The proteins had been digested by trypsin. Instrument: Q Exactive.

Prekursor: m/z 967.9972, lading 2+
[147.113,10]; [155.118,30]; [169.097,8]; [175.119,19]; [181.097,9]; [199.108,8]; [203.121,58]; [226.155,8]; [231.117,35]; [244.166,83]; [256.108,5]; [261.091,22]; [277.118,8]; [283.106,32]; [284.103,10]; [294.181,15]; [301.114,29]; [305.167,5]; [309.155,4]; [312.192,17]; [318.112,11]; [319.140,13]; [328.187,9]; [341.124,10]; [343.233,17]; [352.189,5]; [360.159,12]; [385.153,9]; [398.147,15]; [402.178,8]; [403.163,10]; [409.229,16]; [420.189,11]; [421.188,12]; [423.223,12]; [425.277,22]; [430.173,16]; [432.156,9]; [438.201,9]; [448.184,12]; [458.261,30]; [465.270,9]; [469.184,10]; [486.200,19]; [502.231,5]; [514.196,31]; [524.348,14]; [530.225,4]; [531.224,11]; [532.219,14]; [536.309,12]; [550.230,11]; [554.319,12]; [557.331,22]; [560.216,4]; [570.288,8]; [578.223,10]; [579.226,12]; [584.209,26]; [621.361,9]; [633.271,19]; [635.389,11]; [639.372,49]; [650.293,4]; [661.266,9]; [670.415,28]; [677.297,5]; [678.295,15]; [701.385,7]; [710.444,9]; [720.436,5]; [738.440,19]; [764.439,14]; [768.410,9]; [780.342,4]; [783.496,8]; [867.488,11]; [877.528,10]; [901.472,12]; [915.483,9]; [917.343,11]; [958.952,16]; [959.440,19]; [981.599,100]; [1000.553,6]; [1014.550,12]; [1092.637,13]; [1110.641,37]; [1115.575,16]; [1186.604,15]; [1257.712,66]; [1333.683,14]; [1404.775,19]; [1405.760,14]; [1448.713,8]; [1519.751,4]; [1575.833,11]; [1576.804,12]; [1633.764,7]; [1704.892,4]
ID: VMEGNFFEPTILVDVPK, firm, 99%
Mods: none
Formula: C90H139N19O26S
Intensity explained: 54%
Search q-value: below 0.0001
Precursor neutral mass: 1933.980 Da
Fragment matches:
- 147.113: y1
- 203.121: a2
- 226.155: y2-H2O
- 231.117: b2
- 244.166: y2
- 283.106: internal-EGN-H2O
- 294.181: internal-PTI-H2O
- 301.114: internal-EGN
- 312.192: internal-PTI
- 318.112: internal-MEG
- 319.140: internal-GNF
- 328.187: internal-LVD
- 343.233: y3
- 360.159: b3
- 425.277: internal-PTIL
- 432.156: internal-MEGN
- 448.184: internal-EGNF
- 458.261: y4
- 514.196: b5-NH3
- 524.348: internal-PTILV
- 531.224: b5
- 557.331: y5
- 639.372: internal-PTILVD
- 650.293: a6
- 661.266: b6-NH3
- 670.415: y6
- 678.295: b6
- 783.496: y7
- 981.599: y9
- 1092.637: y10-H2O
- 1110.641: y10
- 1257.712: y11
- 1404.775: y12
- 1575.833: y14
- 1704.892: y15